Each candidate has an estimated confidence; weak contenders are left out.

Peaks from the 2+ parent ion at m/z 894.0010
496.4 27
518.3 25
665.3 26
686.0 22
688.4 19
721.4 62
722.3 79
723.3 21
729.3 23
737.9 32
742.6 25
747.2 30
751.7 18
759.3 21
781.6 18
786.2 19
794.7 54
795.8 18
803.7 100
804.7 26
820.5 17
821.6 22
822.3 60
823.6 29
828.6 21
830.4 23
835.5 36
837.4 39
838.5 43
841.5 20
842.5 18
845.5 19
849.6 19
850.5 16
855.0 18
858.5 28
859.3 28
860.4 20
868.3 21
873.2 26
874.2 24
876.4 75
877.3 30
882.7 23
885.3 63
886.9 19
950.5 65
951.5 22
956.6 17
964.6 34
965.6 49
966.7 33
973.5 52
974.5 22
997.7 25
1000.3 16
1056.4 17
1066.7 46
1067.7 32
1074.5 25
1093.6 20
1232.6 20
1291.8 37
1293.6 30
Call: VIALVNNLGATPLSELY
Probability correct: 0.80
Close rivals: none
Precursor neutral mass: 1785.987 Da
Assignments: b5 496.4, y6 721.4, b8-17 820.5, y7 822.3, b8 837.4, precursor-18^2 885.3, y9 950.5, y9 isotope 951.5, b10 965.6, b10 isotope 966.7, b11 1066.7, b11 isotope 1067.7, y12 1291.8

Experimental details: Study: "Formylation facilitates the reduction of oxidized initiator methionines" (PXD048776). Sample organism: Escherichia coli. The study asks how formylation or acetylation of initiator methionines affects their oxidation and their enzymatic reduction by methionine sulfoxide reductases. These two runs appear to be in vitro assays of a formylated MobB N-terminal substrate reduced by MsrA or by MsrB. The sample: method: C18 nanoLC, Orbitrap Fusion Lumos, positive mode, DDA CID. Cleavage enzyme: trypsin. Ion dissociation was performed by CID. MS2 resolution: low (0.5 m/z tolerance).